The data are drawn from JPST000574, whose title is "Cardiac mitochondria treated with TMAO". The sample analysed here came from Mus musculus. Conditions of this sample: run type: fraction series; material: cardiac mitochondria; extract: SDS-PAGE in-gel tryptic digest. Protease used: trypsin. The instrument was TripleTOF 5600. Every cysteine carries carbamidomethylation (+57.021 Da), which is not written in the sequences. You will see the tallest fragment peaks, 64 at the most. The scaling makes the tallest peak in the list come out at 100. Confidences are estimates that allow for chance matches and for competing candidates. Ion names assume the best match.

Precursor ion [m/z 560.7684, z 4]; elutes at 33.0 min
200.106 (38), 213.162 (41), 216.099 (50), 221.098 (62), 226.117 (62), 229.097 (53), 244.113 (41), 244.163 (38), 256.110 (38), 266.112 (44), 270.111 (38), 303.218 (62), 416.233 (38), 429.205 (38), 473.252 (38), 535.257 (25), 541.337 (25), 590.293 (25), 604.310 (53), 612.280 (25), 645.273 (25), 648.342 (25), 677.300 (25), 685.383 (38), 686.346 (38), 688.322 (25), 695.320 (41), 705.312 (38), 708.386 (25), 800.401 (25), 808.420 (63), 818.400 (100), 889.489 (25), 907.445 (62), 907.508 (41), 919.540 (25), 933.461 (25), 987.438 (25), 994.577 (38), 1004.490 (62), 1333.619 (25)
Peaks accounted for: y2 +KR 303.218 | y5 +DGD 590.293 | y6 +D 705.312 | y7 +L 818.400 | y8 +W 1004.490 | y11 +TNN 1333.619 | b6 695.320 | y7-18 800.401 | y8-17 987.438 | b4-18 416.233 | b6-18 677.300
Proposed sequence: KGFTTCIVTNNWLDDGDKR
How sure: 90%
Calculated monoisotopic mass: 2239.0692 Da; Share of listed intensity explained: 29%; Bond coverage: 7 of 18; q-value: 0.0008; Source protein: Bifunctional epoxide hydrolase 2 (Ephx2, P34914); Location: 115-133; Species: Mus musculus; Measured neutral mass: 2239.044 Da